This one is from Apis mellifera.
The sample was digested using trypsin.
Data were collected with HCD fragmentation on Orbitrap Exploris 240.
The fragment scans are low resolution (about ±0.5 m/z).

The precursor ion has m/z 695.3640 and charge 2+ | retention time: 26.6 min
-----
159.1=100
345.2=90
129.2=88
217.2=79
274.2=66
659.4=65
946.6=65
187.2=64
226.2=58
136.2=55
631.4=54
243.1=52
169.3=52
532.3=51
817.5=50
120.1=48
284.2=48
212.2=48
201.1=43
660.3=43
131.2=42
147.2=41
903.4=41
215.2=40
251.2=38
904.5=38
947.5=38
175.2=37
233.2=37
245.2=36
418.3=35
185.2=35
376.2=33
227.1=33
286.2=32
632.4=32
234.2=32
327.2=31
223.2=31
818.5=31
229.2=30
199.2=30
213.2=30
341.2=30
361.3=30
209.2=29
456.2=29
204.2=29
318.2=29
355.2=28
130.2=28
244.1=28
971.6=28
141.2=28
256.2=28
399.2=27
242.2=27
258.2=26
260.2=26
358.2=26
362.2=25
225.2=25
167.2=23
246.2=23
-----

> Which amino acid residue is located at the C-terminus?
Lysine, symbol K.

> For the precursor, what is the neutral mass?
The value is 1388.713 Da, the product of (m/z − 1.00728) and 2.

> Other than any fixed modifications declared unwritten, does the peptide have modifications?
No.

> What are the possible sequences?
ASADVESVVNGTIK (prob. 0.99)

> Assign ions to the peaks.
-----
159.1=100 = b2
345.2=90 = b4
129.2=88 = ?
217.2=79 = ?
274.2=66 = ?
659.4=65 = ?
946.6=65 = y9
187.2=64 = ?
226.2=58 = ?
136.2=55 = ?
631.4=54 = y6
243.1=52 = ?
169.3=52 = ?
532.3=51 = y5
817.5=50 = y8
120.1=48 = ?
284.2=48 = ?
212.2=48 = b3-H2O
201.1=43 = ?
660.3=43 = ?
131.2=42 = a2
147.2=41 = y1
903.4=41 = ?
215.2=40 = ?
251.2=38 = ?
904.5=38 = ?
947.5=38 = y9 iso1
175.2=37 = ?
233.2=37 = ?
245.2=36 = ?
418.3=35 = y4
185.2=35 = ?
376.2=33 = ?
227.1=33 = ?
286.2=32 = ?
632.4=32 = ?
234.2=32 = ?
327.2=31 = b4-H2O
223.2=31 = ?
818.5=31 = y8 iso1
229.2=30 = ?
199.2=30 = ?
213.2=30 = ?
341.2=30 = ?
361.3=30 = y3
209.2=29 = ?
456.2=29 = ?
204.2=29 = ?
318.2=29 = ?
355.2=28 = ?
130.2=28 = ?
244.1=28 = ?
971.6=28 = ?
141.2=28 = b2-H2O
256.2=28 = ?
399.2=27 = ?
242.2=27 = y2-H2O
258.2=26 = ?
260.2=26 = y2
358.2=26 = ?
362.2=25 = ?
225.2=25 = ?
167.2=23 = ?
246.2=23 = ?
-----

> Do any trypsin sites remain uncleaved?
No missed sites.

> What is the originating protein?
Multifunctional fusion protein (LOC551113, A0A7M7GYT3), residues 329 to 342.

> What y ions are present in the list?
y1, y2, y3, y4, y5, y6, y8 and y9.

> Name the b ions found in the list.
b2 and b4.